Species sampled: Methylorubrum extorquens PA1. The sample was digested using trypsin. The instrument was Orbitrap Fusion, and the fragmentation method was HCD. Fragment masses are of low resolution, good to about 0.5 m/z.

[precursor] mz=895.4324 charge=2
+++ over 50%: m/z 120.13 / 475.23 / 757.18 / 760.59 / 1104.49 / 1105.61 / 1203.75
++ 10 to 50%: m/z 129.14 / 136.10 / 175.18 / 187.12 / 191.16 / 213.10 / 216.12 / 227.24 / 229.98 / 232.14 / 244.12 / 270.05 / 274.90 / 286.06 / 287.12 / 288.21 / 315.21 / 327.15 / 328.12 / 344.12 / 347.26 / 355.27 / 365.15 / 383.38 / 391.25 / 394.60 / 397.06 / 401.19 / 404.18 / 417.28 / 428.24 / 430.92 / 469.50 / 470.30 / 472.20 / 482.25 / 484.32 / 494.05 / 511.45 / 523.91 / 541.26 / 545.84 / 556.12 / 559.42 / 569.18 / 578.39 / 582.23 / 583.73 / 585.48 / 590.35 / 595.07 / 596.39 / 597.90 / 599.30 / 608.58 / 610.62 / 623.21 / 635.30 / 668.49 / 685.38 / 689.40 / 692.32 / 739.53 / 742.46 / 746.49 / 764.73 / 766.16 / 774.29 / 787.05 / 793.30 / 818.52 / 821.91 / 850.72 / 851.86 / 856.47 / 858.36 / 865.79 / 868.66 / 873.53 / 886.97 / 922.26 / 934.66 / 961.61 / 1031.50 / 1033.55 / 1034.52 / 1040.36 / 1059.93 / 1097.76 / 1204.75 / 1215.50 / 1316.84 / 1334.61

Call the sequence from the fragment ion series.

Converting the precursor at m/z 895.4324 (2+) to neutral mass gives 1788.850 Da.

From a start of water plus a proton (19.018), the y ions read from the C-terminal end:
y1 175.18: +156.16 = R
y2 232.14: +56.96 = G
y3 347.26: +115.12 = D
y4 404.18: +56.92 = G
y5 475.23: +71.05 = A
y6 590.35: +115.12 = D
y7 689.40: +99.05 = V
y8 760.59: +71.19 = A
y9 873.53: +112.94 = L/I
y10 1033.55: +160.02 = C(+57.02)
y11 1104.49: +70.94 = A
y12 1203.75: +99.26 = V
y13 1316.84: +113.09 = L/I
Final y -> MH+: 473.02 = an open gap

b series, N-terminal end first, starting from the mass of a proton (1.007):
b ion 417.28: +416.27 = an open gap
b ion 757.18: +339.90 = an open gap

Across the two ladders, b 417.28 to the complement of y 1316.84: 56.74 = G

Reading, N- to C-terminus: {416.27}GLVAC(cam)LAVDAGDGR (unresolved stretches are given as masses). Each L may be isoleucine.

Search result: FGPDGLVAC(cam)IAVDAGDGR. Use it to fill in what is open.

The gap of 416.27 is FGPD, calculated 416.170.
Total: 1788.846 Da calculated, 1788.850 Da from the precursor.

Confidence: very strong
Annotated peaks:
- 175.18: y(1)
- 187.12: b(2)-H2O
- 232.14: y(2)
- 347.26: y(3)
- 404.18: y(4)
- 417.28: b(4)
- 475.23: y(5)
- 559.42: a(6)
- 590.35: y(6)
- 668.49: b(7)-H2O
- 689.40: y(7)
- 739.53: b(8)-H2O
- 742.46: y(8)-H2O
- 757.18: b(8)
- 760.59: y(8)
- 821.91: y(17)^2+
- 873.53: y(9)
- 1033.55: y(10)
- 1034.52: y(10) isotope
- 1104.49: y(11)
- 1105.61: y(11) isotope
- 1203.75: y(12)
- 1204.75: y(12) isotope
- 1316.84: y(13)